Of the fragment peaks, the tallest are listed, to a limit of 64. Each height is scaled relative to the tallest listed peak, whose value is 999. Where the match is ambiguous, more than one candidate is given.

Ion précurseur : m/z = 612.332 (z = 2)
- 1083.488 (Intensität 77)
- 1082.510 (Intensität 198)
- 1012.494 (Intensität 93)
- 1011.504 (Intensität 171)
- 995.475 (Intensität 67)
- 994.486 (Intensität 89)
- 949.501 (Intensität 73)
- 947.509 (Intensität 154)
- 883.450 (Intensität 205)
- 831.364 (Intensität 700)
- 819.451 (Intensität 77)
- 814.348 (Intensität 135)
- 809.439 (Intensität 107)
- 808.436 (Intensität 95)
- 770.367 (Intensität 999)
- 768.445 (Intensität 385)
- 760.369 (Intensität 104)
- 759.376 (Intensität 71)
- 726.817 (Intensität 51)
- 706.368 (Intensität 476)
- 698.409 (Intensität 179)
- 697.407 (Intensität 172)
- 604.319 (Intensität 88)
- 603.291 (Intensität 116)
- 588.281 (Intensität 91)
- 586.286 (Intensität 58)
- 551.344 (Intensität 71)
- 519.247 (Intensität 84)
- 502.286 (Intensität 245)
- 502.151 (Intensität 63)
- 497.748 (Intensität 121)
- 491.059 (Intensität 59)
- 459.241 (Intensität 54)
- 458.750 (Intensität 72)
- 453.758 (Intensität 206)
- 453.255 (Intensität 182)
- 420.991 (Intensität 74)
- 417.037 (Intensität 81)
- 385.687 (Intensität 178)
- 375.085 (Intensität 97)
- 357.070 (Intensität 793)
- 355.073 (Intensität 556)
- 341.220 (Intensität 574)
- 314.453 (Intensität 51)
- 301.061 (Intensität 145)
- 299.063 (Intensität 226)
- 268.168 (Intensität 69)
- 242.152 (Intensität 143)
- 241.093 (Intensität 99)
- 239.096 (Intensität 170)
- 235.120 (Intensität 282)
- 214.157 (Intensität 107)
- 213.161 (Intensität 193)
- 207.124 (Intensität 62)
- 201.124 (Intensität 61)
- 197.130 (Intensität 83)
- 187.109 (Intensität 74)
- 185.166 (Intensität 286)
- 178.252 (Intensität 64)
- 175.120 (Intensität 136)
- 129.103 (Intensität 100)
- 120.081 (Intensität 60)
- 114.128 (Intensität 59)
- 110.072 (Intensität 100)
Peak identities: 110.072 immonium H, 175.120 y1+, 185.166 a2+, 213.161 b2+, 341.220 b3+, 385.687 y6++, 497.748 y8-NH3++, 706.368 y6-CH4SO+, 770.367 y6+, 819.451 y7-CH4SO+, 883.450 y7+, 947.509 y8-CH4SO+, 994.486 y8-NH3+, 1011.504 y8+
Candidate: VIQLPVDM(ox)HR
Certainty: 99%
Calculated mass: 1222.6492 Da | Share of listed intensity explained: 34% | Bonds covered: 4 of 9 | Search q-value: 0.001 | Species: Caenorhabditis elegans | Observed mass: 1222.649 Da
Further peaks fit a co-eluting peptide: RQSSEQDPHAFVYIR/3 at m/z 611.64, with 588.281 b5+, 697.407 y5+, 768.445 y6+, 831.364 b7+

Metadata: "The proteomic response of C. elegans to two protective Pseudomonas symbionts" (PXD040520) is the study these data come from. Origin (species): Caenorhabditis elegans. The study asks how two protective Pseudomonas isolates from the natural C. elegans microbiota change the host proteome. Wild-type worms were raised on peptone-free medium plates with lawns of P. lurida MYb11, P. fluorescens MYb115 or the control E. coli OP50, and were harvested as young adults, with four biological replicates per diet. The digesting enzyme was trypsin. Fragmentation was carried out by HCD, with Orbitrap Fusion Lumos as the instrument.